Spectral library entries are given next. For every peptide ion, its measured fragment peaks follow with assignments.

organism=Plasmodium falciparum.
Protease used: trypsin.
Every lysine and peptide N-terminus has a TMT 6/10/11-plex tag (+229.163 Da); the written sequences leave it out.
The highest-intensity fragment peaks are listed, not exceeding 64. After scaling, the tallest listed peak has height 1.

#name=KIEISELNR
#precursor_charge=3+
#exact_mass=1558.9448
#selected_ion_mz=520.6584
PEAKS
102.055, Intensität 0.05 (imm. E)
110.071, Intensität 0.12
112.087, Intensität 0.09 (imm. R-NH3)
116.071, Intensität 0.05
120.081, Intensität 0.06
133.086, Intensität 0.11
157.133, Intensität 0.04
158.092, Intensität 0.12 (y1-NH3+)
175.119, Intensität 0.41 (y1+)
175.156, Intensität 0.06
177.112, Intensität 0.03
188.159, Intensität 0.05
215.139, Intensität 0.03
217.082, Intensität 0.03
230.170, Intensität 0.33 (cleaved tag)
238.082, Intensität 0.04
247.196, Intensität 0.07
248.180, Intensität 0.08
255.108, Intensität 0.06
272.135, Intensität 0.10 (y2-NH3+)
280.220, Intensität 0.20
294.217, Intensität 0.17 (b1++)
336.761, Intensität 0.12
350.759, Intensität 0.06 (b2++)
376.275, Intensität 0.06
395.259, Intensität 0.05
401.283, Intensität 0.13
402.245, Intensität 0.13 (y3+)
415.280, Intensität 0.44 (b3++)
430.303, Intensität 0.05
457.825, Intensität 0.05
471.823, Intensität 0.12 (b4++)
499.629, Intensität 0.07
501.342, Intensität 0.04
502.353, Intensität 0.07
506.333, Intensität 0.08 (b5-H2O++)
514.652, Intensität 0.08 (p-H2O+++)
514.981, Intensität 0.19 (p-NH3+++)
515.341, Intensität 0.21 (b5++)
556.857, Intensität 0.03
565.862, Intensität 0.22
570.854, Intensität 0.11 (b6-H2O++)
579.359, Intensität 0.03
579.859, Intensität 0.55 (b6++)
618.320, Intensität 0.11 (y5+)
622.404, Intensität 0.03
636.401, Intensität 0.11 (b7++)
665.897, Intensität 0.10
672.433, Intensität 0.03
673.430, Intensität 0.04
692.907, Intensität 0.03
693.409, Intensität 0.17
701.415, Intensität 0.06
701.916, Intensität 0.68
702.416, Intensität 1.00
716.916, Intensität 0.04
731.403, Intensität 0.16 (y6+)
860.444, Intensität 0.08 (y7+)
973.523, Intensität 0.09 (y8+)
1001.588, Intensität 0.04
1228.691, Intensität 0.03
1229.692, Intensität 0.05
1245.702, Intensität 0.12
1247.700, Intensität 0.16
Estimated probability: 99%